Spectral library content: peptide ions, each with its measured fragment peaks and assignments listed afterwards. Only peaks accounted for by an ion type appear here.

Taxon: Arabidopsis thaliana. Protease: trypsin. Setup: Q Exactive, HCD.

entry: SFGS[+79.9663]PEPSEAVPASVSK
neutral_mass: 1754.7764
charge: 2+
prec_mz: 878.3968
peak_mz: [207.113, 227.102, 234.145, 235.108, 333.212, 361.151, 420.245, 458.203, 459.127, 484.240, 536.288, 570.324, 587.246, 588.335, 640.331, 649.334, 683.846, 685.223, 687.404, 712.358, 758.443, 761.347, 829.407, 869.389, 887.482, 900.375, 971.411, 974.515, 998.351, 1069.385, 1070.483, 1071.575, 1150.446, 1168.456, 1200.614, 1297.665]
rel_int: [10, 4, 12, 10, 5, 17, 7, 5, 4, 6, 10, 5, 27, 100, 3, 7, 3, 11, 7, 26, 7, 6, 53, 5, 5, 3, 5, 4, 2, 2, 23, 61, 3, 20, 5, 19]
annotation: ["a2", "PE internal", "y2", "b2", "y3", "b4-98", "y4", "b5-98", "b4", "PSEAV internal", "y11^2", "y6-18", "b6-98", "y6", "y13-18^2", "y13^2", "y14-98^2", "b6", "y7", "y15-98^2", "y8", "y15^2", "parent-98^2", "parent-18^2", "y9", "b9-98", "b10-98", "y10", "b9", "b10", "b11-98", "y11", "b11-18", "b11", "y12", "y13"]
Confidence: secure

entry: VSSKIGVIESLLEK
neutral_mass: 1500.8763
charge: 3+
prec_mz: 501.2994
peak_mz: [159.113, 187.108, 258.145, 276.154, 303.167, 329.219, 389.240, 416.248, 443.250, 544.348, 572.340, 589.355, 614.880, 649.390, 658.395, 671.409, 692.906, 700.387, 701.911, 718.398, 784.491, 831.480, 987.571, 1100.658]
rel_int: [31, 26, 11, 13, 14, 7, 12, 28, 6, 5, 15, 36, 9, 5, 53, 49, 14, 7, 100, 58, 6, 30, 49, 26]
annotation: ["a2", "b2", "y2-18", "y2", "SSK internal", "SKI internal", "y3", "y7^2", "IESL internal", "a6", "b6", "y5", "y11^2", "y12-18^2", "y12^2", "b7", "y13-18^2", "y6-18", "y13^2", "y6", "b8", "y7", "y9", "y10"]
Confidence: secure

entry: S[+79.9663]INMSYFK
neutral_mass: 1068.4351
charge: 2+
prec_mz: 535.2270
peak_mz: [120.081, 129.102, 130.086, 136.076, 140.011, 147.113, 183.113, 218.096, 246.090, 253.095, 281.090, 294.181, 297.156, 395.133, 395.183, 428.196, 446.207, 457.244, 486.236, 526.266, 544.277, 675.317, 678.291, 772.334, 789.360, 825.361, 902.446]
rel_int: [7, 12, 8, 4, 7, 20, 24, 5, 6, 18, 4, 21, 33, 5, 4, 4, 5, 12, 100, 14, 43, 40, 3, 9, 98, 4, 6]
annotation: ["immonium F", "y1-18", "y1-17", "immonium Y", "a1", "y1", "b2-98", "NM-28 internal", "NM internal", "a2", "b2", "y2", "b3-98", "b3", "y6^2", "b4-98", "INMS internal", "y3", "parent-98^2", "y4-18", "y4", "y5", "b6-98", "y6-17", "y6", "b7-98", "y7"]
Confidence: secure

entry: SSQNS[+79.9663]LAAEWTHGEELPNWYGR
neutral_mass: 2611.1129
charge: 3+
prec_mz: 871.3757
peak_mz: [285.120, 396.694, 486.194, 599.277, 670.315, 679.317, 729.842, 792.380, 813.360, 822.880, 838.721, 865.380, 887.407, 887.904, 905.462, 922.922, 958.440, 1014.987, 1015.480, 1034.507, 1049.496, 1089.487, 1098.488, 1098.992, 1106.515, 1155.510, 1163.546, 1220.570, 1357.631]
rel_int: [11, 21, 19, 26, 19, 25, 28, 99, 16, 33, 40, 25, 22, 41, 29, 71, 100, 19, 39, 16, 38, 19, 16, 33, 54, 18, 16, 51, 22]
annotation: ["b3-18", "y6^2", "b5-98", "b6-98", "b7-98", "y11^2", "y12^2", "y6", "y20^3", "y13^2", "parent-98^3", "parent-18^3", "y14^2", "y14^2 M+1", "y7", "y15^2", "y16^2", "y17^2", "y17^2 M+1", "y8", "y18-98^2", "y18-18^2", "y18^2", "y18^2 M+1", "y19-98^2", "y19^2", "y9", "y10", "y11"]
Confidence: secure